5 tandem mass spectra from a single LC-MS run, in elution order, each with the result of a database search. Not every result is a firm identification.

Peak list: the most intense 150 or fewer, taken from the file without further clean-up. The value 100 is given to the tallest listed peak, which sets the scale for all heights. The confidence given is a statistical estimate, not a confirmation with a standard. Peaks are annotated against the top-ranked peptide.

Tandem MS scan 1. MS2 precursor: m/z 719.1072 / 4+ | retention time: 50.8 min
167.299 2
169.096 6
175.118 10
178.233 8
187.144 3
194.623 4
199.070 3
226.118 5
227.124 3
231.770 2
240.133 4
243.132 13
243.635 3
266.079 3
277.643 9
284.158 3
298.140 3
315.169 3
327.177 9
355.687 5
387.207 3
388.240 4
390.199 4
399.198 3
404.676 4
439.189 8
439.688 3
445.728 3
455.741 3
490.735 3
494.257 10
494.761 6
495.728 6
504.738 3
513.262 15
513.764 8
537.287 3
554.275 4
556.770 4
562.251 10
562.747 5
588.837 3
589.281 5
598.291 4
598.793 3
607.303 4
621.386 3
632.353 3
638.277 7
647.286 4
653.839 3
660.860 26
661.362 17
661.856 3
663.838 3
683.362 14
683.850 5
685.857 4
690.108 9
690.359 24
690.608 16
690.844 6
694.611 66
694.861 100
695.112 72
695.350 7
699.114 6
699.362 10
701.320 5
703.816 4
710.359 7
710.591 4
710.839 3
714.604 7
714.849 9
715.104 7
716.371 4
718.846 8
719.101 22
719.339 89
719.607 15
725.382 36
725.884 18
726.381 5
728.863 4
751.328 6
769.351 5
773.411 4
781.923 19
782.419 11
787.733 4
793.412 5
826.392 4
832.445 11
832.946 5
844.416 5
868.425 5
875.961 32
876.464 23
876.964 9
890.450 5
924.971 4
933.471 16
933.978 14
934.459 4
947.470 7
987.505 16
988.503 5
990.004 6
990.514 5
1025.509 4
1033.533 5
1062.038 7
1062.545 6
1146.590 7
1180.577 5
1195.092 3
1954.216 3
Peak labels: y1 175.118, y4 537.287, y10^2 588.837, y11^2 632.353, y12^2 660.860, y13^2 725.382, y14^2 781.923, y15^2 832.445, y16^2 875.961, y17^2 933.471, y18^2 990.004, y19^2 1033.533, y20^2 1062.038, y22^2 1195.092, b4^2 243.132, b6 751.328, b7^2 404.676, b9^2 504.738, b10^2 562.251, y6-NH3 773.411, y6-NH3^2 387.207, y8-NH3 947.470, y13-H2O^2 716.371, y17-NH3^2 924.971, b5-H3PO4 554.275, b5-H3PO4^2 277.643, b6-H3PO4^2 327.177, b7-H3PO4 710.359, b7-H3PO4^2 355.687, b8-H3PO4^2 399.198, b8-H2O^2 439.189, b9-H3PO4^2 455.741, b9-H2O^2 495.728, b10-H3PO4 1025.509, b10-H3PO4^2 513.262, b11-H3PO4^2 556.770, b12-H3PO4^2 607.303, b12-H2O^2 647.286, b13-H3PO4^2 663.838, b13-H2O^2 703.816, p-H3PO4^4 694.611, p-H2O^4 714.604, p-NH3^4 714.849, p^4 719.101, b4^2 iso1 243.635, b8-H2O^2 iso1 439.688, b10-H3PO4^2 iso1 513.764, b10^2 iso1 562.747, y12^2 iso1 661.362, p-H3PO4^4 iso1 694.861, p-H3PO4^4 iso2 695.112, p-NH3^4 iso1 715.104, y13^2 iso1 725.884, y13^2 iso2 726.381, y14^2 iso1 782.419, y15^2 iso1 832.946, y16^2 iso1 876.464, y16^2 iso2 876.964, y17^2 iso1 933.978, y18^2 iso1 990.514, y20^2 iso1 1062.545
Candidate sequences:
1. GRRN[+0.9840]S[+79.9663]VGSLDSTIEGSVISSPRPHQR (high)

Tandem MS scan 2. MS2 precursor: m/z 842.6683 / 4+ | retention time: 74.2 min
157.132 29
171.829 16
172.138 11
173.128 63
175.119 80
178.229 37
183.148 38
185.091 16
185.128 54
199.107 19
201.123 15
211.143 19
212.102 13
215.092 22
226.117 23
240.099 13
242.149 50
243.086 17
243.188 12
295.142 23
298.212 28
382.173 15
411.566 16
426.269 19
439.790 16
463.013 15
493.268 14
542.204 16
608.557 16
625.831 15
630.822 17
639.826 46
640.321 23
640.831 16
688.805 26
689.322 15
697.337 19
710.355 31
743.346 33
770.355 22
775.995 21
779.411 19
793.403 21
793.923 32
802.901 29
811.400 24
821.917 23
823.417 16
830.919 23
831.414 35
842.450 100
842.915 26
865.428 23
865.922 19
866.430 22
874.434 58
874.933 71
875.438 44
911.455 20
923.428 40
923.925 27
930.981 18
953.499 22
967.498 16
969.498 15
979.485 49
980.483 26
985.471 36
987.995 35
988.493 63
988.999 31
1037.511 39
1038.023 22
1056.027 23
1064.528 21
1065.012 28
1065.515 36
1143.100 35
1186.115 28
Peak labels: y1 175.119, y7^2 493.268, y10^2 688.805, y15^2 923.428, b2 185.128, b3 298.212, b4 426.269, b9 985.471, b20^2 1064.528, y5-NH3 743.346, y10-H3PO4^2 639.826, y11-H3PO4^2 697.337, y14-H3PO4^2 830.919, y15-H3PO4^2 874.434, y16-H3PO4^2 930.981, y17-H3PO4^2 987.995, y18-H3PO4^2 1037.511, y21-H3PO4^2 1186.115, b20-NH3^2 1056.027, a2 157.132, y14-H3PO4^2 iso1 831.414, y15-H3PO4^2 iso1 874.933, y15-H3PO4^2 iso2 875.438, y15^2 iso1 923.925, y17-H3PO4^2 iso1 988.493, y17-H3PO4^2 iso2 988.999
Candidate sequences:
1. ALIQPSQC[+57.0215]SPLVNISGPLDHSS[+79.9663]PKRQWDR as its M+1 isotope (moderate)
2. ALIQPSQC[+57.0215]SPLVNISGPLDHS[+79.9663]SPKRQWDR as its M+1 isotope (very low)
The site of the modification is ambiguous.

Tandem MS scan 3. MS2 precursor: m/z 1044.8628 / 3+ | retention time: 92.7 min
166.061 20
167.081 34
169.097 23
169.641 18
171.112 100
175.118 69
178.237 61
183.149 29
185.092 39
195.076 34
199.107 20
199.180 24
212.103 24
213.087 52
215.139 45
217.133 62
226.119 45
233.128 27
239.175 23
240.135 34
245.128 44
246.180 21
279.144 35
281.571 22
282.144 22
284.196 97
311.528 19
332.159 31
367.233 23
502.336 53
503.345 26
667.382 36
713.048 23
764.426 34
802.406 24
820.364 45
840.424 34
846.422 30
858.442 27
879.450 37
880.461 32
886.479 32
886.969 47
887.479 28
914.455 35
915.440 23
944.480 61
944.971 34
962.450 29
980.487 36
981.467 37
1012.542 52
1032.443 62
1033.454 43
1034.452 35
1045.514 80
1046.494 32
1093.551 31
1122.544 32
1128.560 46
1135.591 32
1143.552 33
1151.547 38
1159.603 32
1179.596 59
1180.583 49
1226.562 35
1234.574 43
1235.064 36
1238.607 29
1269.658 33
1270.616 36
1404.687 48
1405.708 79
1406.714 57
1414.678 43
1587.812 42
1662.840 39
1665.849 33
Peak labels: y1 175.118, y4 502.336, y6 764.426, y7 879.450, y10 1179.596, y12 1404.687, b2 171.112, b3 284.196, y16-H3PO4^2 886.479, b22-H3PO4^2 1135.591, internal-PYA 332.159, y7 iso1 880.461
Candidate sequences:
1. AVLITYGPYAVNGKIS[+79.9663]PQSNVDFDLTLR as its M+1 isotope (moderate)
2. AVLIT[+79.9663]YGPYAVNGKISPQSN[+0.9840]VDFDLTLR (very low)

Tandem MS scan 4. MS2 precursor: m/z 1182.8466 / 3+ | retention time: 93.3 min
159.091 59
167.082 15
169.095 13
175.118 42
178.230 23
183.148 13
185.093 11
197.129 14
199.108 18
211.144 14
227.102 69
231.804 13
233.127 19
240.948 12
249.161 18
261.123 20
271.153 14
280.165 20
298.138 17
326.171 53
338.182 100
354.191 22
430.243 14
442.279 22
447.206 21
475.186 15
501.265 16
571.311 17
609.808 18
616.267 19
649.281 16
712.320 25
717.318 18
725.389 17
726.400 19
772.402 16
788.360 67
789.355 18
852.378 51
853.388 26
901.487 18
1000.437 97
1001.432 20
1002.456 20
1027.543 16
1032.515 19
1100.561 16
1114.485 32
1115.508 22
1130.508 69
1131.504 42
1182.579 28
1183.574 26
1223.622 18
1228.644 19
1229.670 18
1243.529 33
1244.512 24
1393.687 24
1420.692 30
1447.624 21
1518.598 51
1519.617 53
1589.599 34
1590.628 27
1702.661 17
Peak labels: y1 175.118, y2 338.182, y4 616.267, y5 717.318, y6 788.360, y8 1000.437, y9 1114.485, y10 1243.529, y12 1518.598, y13 1589.599, b2 271.153, b5 712.320, b9 1130.508, b11 1447.624, b3-H3PO4 354.191, b4-H3PO4 501.265, b7-H3PO4 772.402, b7-H2O 852.378, b9-H3PO4 1032.515, b10-H3PO4^2 609.808, b12-H3PO4 1420.692, internal-TP 199.108, internal-PE 227.102, internal-PY-CO 233.127, internal-PY 261.123, internal-APE 298.138, internal-PEV 326.171, internal-PYW 447.206, internal-PYWMA 649.281, W immonium 159.091, b7-H2O iso1 853.388, y8 iso1 1001.432, b9 iso1 1131.504
Candidate sequences:
1. RNT[+79.9663]FIGTPYWMAPEVIAC[+57.0215]DENPDATYDYR as its M+1 isotope (high)

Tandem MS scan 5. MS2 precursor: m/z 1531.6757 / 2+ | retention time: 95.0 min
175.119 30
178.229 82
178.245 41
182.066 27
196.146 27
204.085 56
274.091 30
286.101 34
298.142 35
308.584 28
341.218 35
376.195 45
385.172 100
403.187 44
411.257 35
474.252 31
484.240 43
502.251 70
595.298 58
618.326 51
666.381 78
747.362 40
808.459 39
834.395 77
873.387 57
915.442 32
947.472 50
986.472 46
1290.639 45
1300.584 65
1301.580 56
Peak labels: y1 175.119, y3 376.195, y5 618.326, y6 747.362, y7 834.395, y8 947.472, y11 1290.639, b6-NH3 666.381, internal-LIN 341.218
Candidate sequences:
1. QTLINIPALNDS[+79.9663]DS[+79.9663]EVEDISEIESNR as its M+1 isotope (moderate)

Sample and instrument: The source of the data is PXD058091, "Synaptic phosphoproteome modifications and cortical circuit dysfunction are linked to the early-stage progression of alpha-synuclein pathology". Species sampled: Mus musculus. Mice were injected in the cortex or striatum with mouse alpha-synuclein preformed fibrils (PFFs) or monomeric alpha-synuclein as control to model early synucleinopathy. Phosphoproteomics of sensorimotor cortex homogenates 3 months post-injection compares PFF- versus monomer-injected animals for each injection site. Conditions of this sample: strain: C57; material: sensorimotor cortex homogenate; treatment: alpha-synuclein preformed fibrils; time: 3 months post-injection; extract: phosphopeptide enrichment (PolyMAC). Proteins were subjected to digestion with trypsin. Fragment spectra were generated by HCD and measured on Orbitrap Fusion Lumos.